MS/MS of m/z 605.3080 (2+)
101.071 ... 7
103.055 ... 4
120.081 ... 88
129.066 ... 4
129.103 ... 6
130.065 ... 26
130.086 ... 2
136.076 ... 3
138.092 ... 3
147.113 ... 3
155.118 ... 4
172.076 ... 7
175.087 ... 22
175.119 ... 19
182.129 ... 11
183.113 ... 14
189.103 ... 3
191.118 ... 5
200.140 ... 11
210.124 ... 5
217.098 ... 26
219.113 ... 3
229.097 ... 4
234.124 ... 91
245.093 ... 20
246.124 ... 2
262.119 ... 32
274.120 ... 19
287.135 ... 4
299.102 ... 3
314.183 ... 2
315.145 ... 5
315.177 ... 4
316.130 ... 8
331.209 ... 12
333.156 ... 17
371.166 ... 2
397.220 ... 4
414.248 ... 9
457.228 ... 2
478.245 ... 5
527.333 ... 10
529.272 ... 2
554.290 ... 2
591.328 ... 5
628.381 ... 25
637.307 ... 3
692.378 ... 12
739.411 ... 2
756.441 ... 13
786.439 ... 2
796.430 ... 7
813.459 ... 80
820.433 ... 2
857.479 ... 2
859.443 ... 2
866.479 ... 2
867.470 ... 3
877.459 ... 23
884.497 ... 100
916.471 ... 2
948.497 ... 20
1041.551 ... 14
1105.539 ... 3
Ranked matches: {"NFAGQTLM[+15.9949]GVR": "almost certain"}
Elemental formula: C51H84N16O16S
Calculated monoisotopic mass: 1208.5972 Da
Intensity explained: 73%
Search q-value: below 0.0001
Source protein: Flagellar filament outer layer protein (HMPREF9195_02104, A0AA87TE87)
Position in protein: 109-119
Observed mass: 1208.601 Da
Order not shown by the fragments: N1-F2, G9-V10
Peak labels: 884.497 is y9-64 | 234.124 is a2 | 120.081 is immonium F | 813.459 is y8-64 | 262.119 is b2 | 628.381 is y6-64 | 877.459 is y8 | 245.093 is b2-17 | 948.497 is y9 | 175.119 is y1 | 333.156 is b3 | 756.441 is y7-64 | 331.209 is y3 | 692.378 is y6 | 527.333 is y5-64 | 414.248 is y4-64 | 316.130 is b3-17 | 101.071 is immonium Q | 478.245 is y4 | 315.145 is b3-18 | 591.328 is y5 | 191.118 is int(FA-28) | 129.066 is int(AG) | 287.135 is int(GQT) | 219.113 is int(FA) | 820.433 is y7 | 859.443 is y8-18 | 314.183 is y3-17

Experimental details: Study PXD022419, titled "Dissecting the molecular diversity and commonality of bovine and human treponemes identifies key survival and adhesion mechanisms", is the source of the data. Experimental condition: material: cell pellet. The digestion used trypsin. The instrument was Q Exactive.